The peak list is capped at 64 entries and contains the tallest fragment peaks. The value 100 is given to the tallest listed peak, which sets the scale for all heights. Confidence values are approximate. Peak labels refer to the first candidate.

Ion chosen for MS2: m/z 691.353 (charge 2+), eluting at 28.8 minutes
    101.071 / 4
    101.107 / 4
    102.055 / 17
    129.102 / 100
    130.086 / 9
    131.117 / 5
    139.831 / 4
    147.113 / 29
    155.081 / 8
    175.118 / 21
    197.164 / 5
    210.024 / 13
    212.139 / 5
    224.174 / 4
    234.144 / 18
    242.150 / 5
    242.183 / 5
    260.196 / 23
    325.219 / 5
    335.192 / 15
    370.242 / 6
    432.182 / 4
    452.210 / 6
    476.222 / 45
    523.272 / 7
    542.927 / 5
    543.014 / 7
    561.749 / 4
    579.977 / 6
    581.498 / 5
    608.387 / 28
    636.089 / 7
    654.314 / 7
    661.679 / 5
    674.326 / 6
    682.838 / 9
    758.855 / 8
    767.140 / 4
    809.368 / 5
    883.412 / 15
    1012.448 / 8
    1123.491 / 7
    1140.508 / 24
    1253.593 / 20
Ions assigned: y1 +K 147.113, y2 +S 234.144, y3 +T 335.192, y5 +ST 523.272, y6 +M 654.314, y8 +TQ 883.412, y9 +E 1012.448, y10 +Q 1140.508, y11 +L 1253.593, b2 +KL 242.183, b3 +Q 370.242, y1-H2O 129.102, y1-NH3 130.086, y10-NH3 1123.491, y10-H2O 2+ 561.749, b2-H2O 224.174, a1 101.107, p-NH3 2+ 682.838, imm. Q 101.071, imm. E 102.055
Best candidate: KLQETQMSTTSK
Assignment confidence: 0.99
Mods: none | Elemental formula: C56H100N16O22S | Monoisotopic mass: 1380.6919 Da | Backbone bonds with an ion: 9 of 11 | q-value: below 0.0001 | Protein: Homeobox protein cut-like 1 (Cux1, P53564) | Position in protein: 178-189 | Observed mass: 1380.691 Da | Order taken from the database: T5-Q6, S8-T9

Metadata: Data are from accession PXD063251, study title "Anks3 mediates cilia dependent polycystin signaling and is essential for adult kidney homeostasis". The sample was obtained from Mus musculus. Anti-Anks3 immunoprecipitation with Protein G magnetic beads; SDS-PAGE, 75 kDa band excised, in-gel reduction, alkylation and trypsin digestion; nanoACQUITY C18 nanoLC, Orbitrap HCD MS/MS, label-free quantitation, triplicate injections. Recorded for this sample: strain: Pkd1 flox/flox; Pax8rtTA; TetOCre; material: primary kidney cell culture; extract: anti-Anks3 immunoprecipitate, 75 kDa gel band. Protein digestion was performed with trypsin. The instrument was Q Exactive Plus.